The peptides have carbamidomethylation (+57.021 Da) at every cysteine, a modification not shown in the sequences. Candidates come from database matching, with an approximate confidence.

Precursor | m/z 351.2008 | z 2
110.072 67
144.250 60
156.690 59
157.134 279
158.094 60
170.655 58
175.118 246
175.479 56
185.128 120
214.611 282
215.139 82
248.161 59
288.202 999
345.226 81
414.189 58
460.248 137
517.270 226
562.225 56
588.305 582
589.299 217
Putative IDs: {"LAGVADR": 0.90, "LAAAEAR": 0.05}
Modifications: none | Elemental formula: C29H52N10O10 | Calculated mass: 700.3868 Da | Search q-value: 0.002 | Observed mass: 700.387 Da | Stretches of unproven order: V4-D6
Interpreted peaks (best match):
m/z 175.12: y1+
m/z 460.25: y4+
m/z 517.27: y5+
m/z 588.31: y6+
m/z 185.13: b2+
m/z 158.09: y1-NH3+
m/z 157.13: a2+

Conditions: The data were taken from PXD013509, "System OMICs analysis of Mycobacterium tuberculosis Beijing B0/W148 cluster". Organism of origin: Mycobacterium tuberculosis. Conditions of this sample: material: cells; medium: Middlebrook 7H9 with OADC; extract: whole-cell lysate, in-gel trypsin digest. Cleaved with trypsin. The spectra were recorded on Q Exactive.